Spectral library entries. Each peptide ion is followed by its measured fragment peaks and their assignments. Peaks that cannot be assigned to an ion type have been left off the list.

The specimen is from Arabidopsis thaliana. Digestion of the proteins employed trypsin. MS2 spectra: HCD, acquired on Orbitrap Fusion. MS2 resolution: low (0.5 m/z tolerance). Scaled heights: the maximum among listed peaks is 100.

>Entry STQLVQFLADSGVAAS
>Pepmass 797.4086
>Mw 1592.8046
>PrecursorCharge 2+
No.	M/Z	Relative	Ion
1	230.19	24	y3-H2O
2	299.27	41	b3-H2O
3	317.17	52	b3
4	386.25	17	y5-H2O
5	402.27	24	a4
6	412.27	23	b4-H2O
7	430.34	100	b4
8	431.51	26	b4 13C
9	501.38	42	a5
10	529.35	40	b5
11	530.42	12	b5 13C
12	657.48	22	b6
13	677.38	10	y8
14	787.55	13	b7-NH3
15	804.53	28	b7
16	805.57	11	b7 13C
17	899.60	10	b8-H2O
18	900.64	13	b8-NH3
19	917.61	23	b8
20	918.63	16	b8 13C
21	988.65	15	b9
22	1229.75	15	b12-H2O
23	1247.81	13	b12
P(correct): 99%

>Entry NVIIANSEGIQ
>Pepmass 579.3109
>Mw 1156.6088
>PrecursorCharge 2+
No.	M/Z	Relative	Ion
1	214.16	96	b2
2	260.25	19	y2
3	310.18	17	b3-NH3
4	327.25	100	b3
5	440.36	39	b4
6	494.41	17	b5-NH3
7	511.42	20	b5
8	625.38	13	b6
9	712.43	16	b7
10	898.64	20	b9
11	899.61	12	b9 13C
12	1043.67	30	y10
13	1044.83	21	y10 13C
P(correct): 99%

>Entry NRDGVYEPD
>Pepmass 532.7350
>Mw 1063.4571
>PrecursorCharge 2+
No.	M/Z	Relative	Ion
1	231.13	100	y2
2	254.15	2	b2-NH3
3	342.20	2	y3-H2O
4	514.31	7	a5
5	542.44	21	b5
6	543.49	3	b5 13C
7	677.49	12	a6
8	705.47	25	b6
9	706.49	10	b6 13C
10	817.54	5	b7-NH3
11	818.43	2	b7-NH3 13C
12	834.60	94	b7
13	835.51	41	b7 13C
P(correct): 99%